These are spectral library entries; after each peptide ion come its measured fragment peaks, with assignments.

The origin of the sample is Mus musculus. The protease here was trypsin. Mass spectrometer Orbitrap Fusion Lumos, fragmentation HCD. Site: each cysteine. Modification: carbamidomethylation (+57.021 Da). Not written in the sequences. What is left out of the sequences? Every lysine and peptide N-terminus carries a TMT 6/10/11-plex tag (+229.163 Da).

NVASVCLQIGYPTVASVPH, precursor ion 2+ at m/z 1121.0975
• 1609.36 — 17
• 1584.83 — 15
• 1271.70 — 34 b10
• 1254.67 — 19 b10-NH3
• 1101.59 — 65 b8
• 973.53 — 41 b7
• 860.45 — 100 b6
• 843.13 — 18
• 832.45 — 20 a6
• 769.44 — 29
• 724.60 — 16
• 700.42 — 47 b5
• 601.35 — 61 b4
• 569.61 — 18
• 521.47 — 16
• 514.32 — 44 b3
• 470.43 — 14
• 464.54 — 14
• 443.28 — 51 b2
• 415.29 — 27 a2
• 402.18 — 16 internal-CLQ
• 385.22 — 17
• 363.09 — 16
• 344.21 — 44 b1
• 342.11 — 16
• 341.38 — 13
• 309.98 — 16
• 300.23 — 15
• 298.18 — 17 internal-PTV
• 280.16 — 25 internal-PTV-H2O
• 253.13 — 52 y2
• 235.12 — 71 y2-H2O
• 230.17 — 30 tag ion
• 204.45 — 12
• 203.86 — 12
• 201.93 — 13
• 199.11 — 19 internal-PT
• 195.04 — 14
• 181.10 — 22 internal-PT-H2O
• 178.31 — 63
• 177.27 — 12
• 176.22 — 13
• 156.08 — 65 y1
• 143.01 — 12
• 138.82 — 10
• 122.49 — 9
• 116.66 — 10
• 115.29 — 9
• 111.05 — 10
• 110.76 — 8
• 110.37 — 8
• 109.13 — 9
• 103.39 — 9
• 102.64 — 9
• 102.06 — 8
• 100.23 — 9
Confidence: very high

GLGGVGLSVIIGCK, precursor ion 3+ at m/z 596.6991
• 1082.67 — 5 b10
• 1080.56 — 3
• 1009.60 — 2
• 1009.53 — 7
• 1005.59 — 2 y7
• 969.59 — 20 b9
• 952.59 — 10 b9-H2O 13C
• 951.58 — 10 b9-H2O
• 941.60 — 7 a9
• 938.48 — 14
• 924.59 — 2
• 923.59 — 2
• 918.57 — 3 y6
• 910.49 — 2
• 870.52 — 43 b8
• 852.51 — 57 b8-H2O
• 842.53 — 5 a8
• 839.42 — 51
• 838.43 — 5
• 819.50 — 17 y5
• 811.42 — 5
• 783.49 — 20 b7
• 755.50 — 7 a7
• 726.33 — 41
• 725.33 — 2
• 706.41 — 42 y4
• 698.40 — 6
• 670.41 — 60 b6
• 613.39 — 44 b5
• 593.33 — 100 y3
• 592.33 — 2
• 585.39 — 13 a5
• 569.33 — 2
• 536.31 — 28 y2
• 514.32 — 23 b4
• 502.32 — 2
• 476.29 — 2
• 457.30 — 3 b3
• 435.77 — 5
• 426.76 — 12
• 420.21 — 2
• 417.76 — 4
• 400.28 — 6 b2
• 392.25 — 3
• 376.28 — 29 y1
• 374.22 — 2
• 335.71 — 8
• 307.20 — 5
• 293.20 — 2
• 268.66 — 3 y2++
• 258.14 — 3 internal-GLS
• 248.18 — 3
• 240.13 — 26 internal-GLS-H2O
• 230.17 — 31 tag ion
• 229.15 — 2
• 213.16 — 2 internal-VI
• 199.18 — 6
• 185.16 — 3 internal-VI-CO
• 183.15 — 3
• 183.11 — 5
• 178.31 — 4
• 178.30 — 5
• 171.11 — 3 internal-LG
• 143.12 — 3 internal-LG-CO
Confidence: very high

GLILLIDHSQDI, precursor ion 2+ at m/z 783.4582
• 1408.84 — 3
• 1077.62 — 3
• 1059.61 — 3
• 967.64 — 71 b7
• 964.54 — 6
• 963.53 — 5
• 946.53 — 3
• 876.50 — 7
• 852.61 — 15 b6
• 818.52 — 3
• 748.46 — 4
• 747.46 — 4
• 739.53 — 68 b5
• 719.46 — 2
• 711.53 — 8 a5
• 689.47 — 4
• 634.38 — 14
• 626.44 — 100 b4
• 606.38 — 4
• 599.28 — 3 y5
• 598.45 — 7 a4
• 596.37 — 5 b9++
• 587.36 — 7 b9-H2O++
• 583.21 — 2
• 582.37 — 4
• 581.27 — 3 y5-H2O
• 552.85 — 7 b8++
• 538.85 — 3
• 513.36 — 74 b3
• 512.38 — 3
• 489.36 — 5
• 487.31 — 10
• 485.36 — 13 a3
• 468.18 — 5 internal-DHSQ
• 459.31 — 5
• 450.17 — 3
• 400.28 — 44 b2
• 376.28 — 12
• 374.22 — 9
• 372.28 — 16 a2
• 366.18 — 3 internal-IDH
• 357.18 — 3 y3-H2O
• 348.17 — 2
• 346.23 — 4
• 340.12 — 4 internal-DHS
• 331.12 — 4 internal-SQD
• 322.11 — 5 internal-DHS-H2O
• 314.10 — 2
• 287.19 — 17 b1
• 259.20 — 3 a1
• 253.09 — 17 internal-DH
• 236.07 — 3
• 230.17 — 34 tag ion
• 229.12 — 3 y2-H2O
• 227.18 — 5 internal-LI
• 225.10 — 20 internal-HS
• 216.10 — 6 internal-SQ
• 207.09 — 4 internal-HS-H2O
• 201.12 — 2
• 199.18 — 4 internal-LI-CO
• 181.06 — 2
• 179.09 — 3
• 178.31 — 3
• 110.07 — 15 imm(H)
Confidence: very high

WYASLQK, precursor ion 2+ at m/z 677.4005
• 1197.67 — 24
• 1196.67 — 20
• 1195.67 — 5
• 1124.63 — 7
• 1053.59 — 3
• 1013.54 — 4
• 978.52 — 5 b6
• 940.51 — 14
• 938.55 — 19 y6
• 916.53 — 4
• 857.45 — 3
• 850.47 — 7 b5
• 832.46 — 5 b5-H2O
• 829.46 — 4
• 775.49 — 15 y5
• 737.38 — 14 b4
• 732.40 — 3
• 729.40 — 4
• 719.37 — 3 b4-H2O
• 705.37 — 5
• 704.45 — 17 y4
• 689.87 — 13
• 658.36 — 6
• 650.35 — 10 b3
• 649.35 — 4
• 645.39 — 6
• 633.41 — 6
• 628.34 — 5
• 624.43 — 5
• 617.42 — 4 y3
• 587.32 — 8
• 579.31 — 13 b2
• 551.32 — 4 a2
• 504.33 — 14 y2
• 487.31 — 3 y2-NH3
• 463.31 — 6
• 433.30 — 5
• 416.25 — 20 b1
• 414.29 — 6
• 388.25 — 12
• 376.28 — 30 y1
• 305.16 — 5
• 304.13 — 4
• 301.21 — 15
• 273.21 — 4
• 255.14 — 7
• 248.18 — 22
• 235.11 — 4
• 230.17 — 100 tag ion
• 227.10 — 5
• 216.10 — 4
• 201.12 — 4
• 188.16 — 6
• 186.15 — 4
• 178.31 — 4
• 178.31 — 5
• 176.16 — 3
• 175.16 — 3
• 175.12 — 15
• 173.15 — 5
• 159.09 — 7 imm(W)
• 136.08 — 5 imm(Y)
• 120.08 — 4
• 110.07 — 4
Confidence: very high

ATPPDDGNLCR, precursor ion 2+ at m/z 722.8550
• 1287.58 — 41
• 1215.54 — 11
• 1144.51 — 12 y10
• 1059.53 — 13
• 1043.45 — 41 y9
• 997.48 — 19 b8
• 946.40 — 24 y8
• 883.44 — 12 b7
• 849.35 — 20 y7
• 826.41 — 14 b6
• 734.32 — 49 y6
• 714.39 — 9
• 711.39 — 18 b5
• 683.57 — 9
• 677.35 — 9
• 619.30 — 100 y5
• 596.23 — 13 internal-PPDDGN
• 515.59 — 10
• 473.33 — 13
• 471.31 — 9 a3
• 432.57 — 9
• 425.17 — 18 internal-PPDD
• 402.25 — 62 b2
• 384.24 — 11 b2-H2O
• 374.26 — 31 a2
• 358.23 — 14
• 335.15 — 9 y2
• 331.60 — 8
• 330.23 — 16
• 318.12 — 22 y2-NH3
• 301.21 — 61 b1
• 293.61 — 7
• 292.09 — 7
• 273.21 — 39 a1
• 252.15 — 8
• 230.17 — 85 tag ion
• 224.67 — 7
• 220.39 — 6
• 213.09 — 8 internal-PD
• 206.77 — 7
• 178.31 — 33
• 175.12 — 34 y1
• 164.11 — 9
• 158.09 — 8 y1-NH3
• 149.74 — 7
• 149.72 — 7
• 149.71 — 7
• 149.70 — 9
• 149.69 — 13
• 149.68 — 23
• 149.67 — 32
• 149.67 — 20
• 149.66 — 18
• 149.66 — 9
• 149.53 — 6
• 147.79 — 7
• 135.18 — 6
• 123.48 — 5
• 118.13 — 6
• 115.81 — 5
• 109.52 — 5
Confidence: very high